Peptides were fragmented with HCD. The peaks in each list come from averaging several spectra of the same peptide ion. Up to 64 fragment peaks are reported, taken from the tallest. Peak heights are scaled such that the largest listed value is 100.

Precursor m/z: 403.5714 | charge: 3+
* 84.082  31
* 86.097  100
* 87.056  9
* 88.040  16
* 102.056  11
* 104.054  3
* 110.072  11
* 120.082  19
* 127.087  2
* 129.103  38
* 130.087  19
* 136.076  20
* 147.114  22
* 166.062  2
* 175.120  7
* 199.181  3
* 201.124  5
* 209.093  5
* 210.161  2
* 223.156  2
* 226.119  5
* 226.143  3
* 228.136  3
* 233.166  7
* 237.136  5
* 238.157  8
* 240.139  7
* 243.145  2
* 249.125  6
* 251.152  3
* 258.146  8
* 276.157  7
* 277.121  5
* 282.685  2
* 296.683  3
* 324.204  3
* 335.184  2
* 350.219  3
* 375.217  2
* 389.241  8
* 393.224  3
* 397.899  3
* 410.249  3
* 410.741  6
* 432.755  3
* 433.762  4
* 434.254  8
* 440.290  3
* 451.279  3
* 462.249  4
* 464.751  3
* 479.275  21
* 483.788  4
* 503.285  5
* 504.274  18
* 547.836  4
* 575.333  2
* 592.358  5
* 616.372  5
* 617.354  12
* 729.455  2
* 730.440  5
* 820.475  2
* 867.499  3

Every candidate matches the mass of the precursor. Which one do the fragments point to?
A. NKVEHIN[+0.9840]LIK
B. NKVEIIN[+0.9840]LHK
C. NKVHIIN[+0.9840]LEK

C
How many b and y ions match? 6 for A, 6 for B and 17 for C.

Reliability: secure
What each peak is: 84.082 imm K-NH3, 86.097 imm L/I, 87.056 a1, 102.056 imm E, 110.072 imm H, 129.103 y1-H2O, 130.087 y1-NH3, 147.114 y1, 223.156 int(HI-CO), 226.119 b2-NH3, 237.136 int(VH), 240.139 b4 2+, 243.145 b2, 251.152 int(HI), 258.146 y2-H2O, 276.157 y2, 296.683 b5 2+, 324.204 b3-H2O, 350.219 int(VHI), 389.241 y3, 397.899 parent-NH3 3+, 410.741 b7 2+, 434.254 y7 2+, 451.279 a4, 462.249 b4-NH3, 479.275 b4, 483.788 y8 2+, 504.274 y4, 547.836 y9 2+, 575.333 b5-NH3, 592.358 b5, 617.354 y5, 730.440 y6, 820.475 b7, 867.499 y7